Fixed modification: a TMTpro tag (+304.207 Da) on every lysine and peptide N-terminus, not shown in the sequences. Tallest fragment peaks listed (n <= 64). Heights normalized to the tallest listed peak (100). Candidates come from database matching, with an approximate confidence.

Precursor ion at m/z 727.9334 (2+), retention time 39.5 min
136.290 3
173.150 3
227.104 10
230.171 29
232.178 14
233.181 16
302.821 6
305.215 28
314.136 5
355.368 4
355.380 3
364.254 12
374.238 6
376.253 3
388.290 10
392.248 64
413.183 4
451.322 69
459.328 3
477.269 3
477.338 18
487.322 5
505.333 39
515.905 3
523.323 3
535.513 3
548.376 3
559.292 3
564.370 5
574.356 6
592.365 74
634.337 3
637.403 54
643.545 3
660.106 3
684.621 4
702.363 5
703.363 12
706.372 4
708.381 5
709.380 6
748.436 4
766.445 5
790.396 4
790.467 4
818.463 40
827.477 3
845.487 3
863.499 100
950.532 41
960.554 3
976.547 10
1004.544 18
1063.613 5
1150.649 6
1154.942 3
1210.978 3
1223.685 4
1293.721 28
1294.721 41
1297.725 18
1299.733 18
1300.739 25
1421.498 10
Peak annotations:
m/z 451.322: y1
m/z 637.403: y2
m/z 766.445: y3
m/z 863.499: y4
m/z 950.532: y5
m/z 1063.613: y6
m/z 392.248: b1
m/z 505.333: b2
m/z 592.365: b3
m/z 818.463: b5
m/z 1004.544: b6
m/z 748.436: y3-H2O
m/z 845.487: y4-H2O
m/z 487.322: b2-H2O
m/z 574.356: b3-H2O
m/z 364.254: a1
m/z 477.338: a2
m/z 564.370: a3
m/z 790.467: a5
m/z 976.547: a6
m/z 227.104: PE internal
m/z 314.136: SPE internal
m/z 413.183: PEW internal
m/z 305.215: intact tag
Top candidate: SISPEWK, probability 99%
Modified residues: only the fixed ones
Formula: C55[13C]14H109N11[15N]4O18
Calculated monoisotopic mass: 1453.8426 Da
Error: +6.6 ppm
Intensity explained: 66%
Bonds covered: 6 of 6
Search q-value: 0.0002
Source protein: Unconventional myosin-Ic (Myo1c, Q9WTI7)
Residues: 862-868
Observed mass: 1453.852 Da
Residues the ladder does not order: none

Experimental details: The sample derives from Mus musculus. Conditions of this sample: run type: fraction series; material: white adipose tissue; fraction: basic pH reverse phase fraction 34. Digestion protease: trypsin. Spectra were recorded on Q Exactive HF using HCD fragmentation.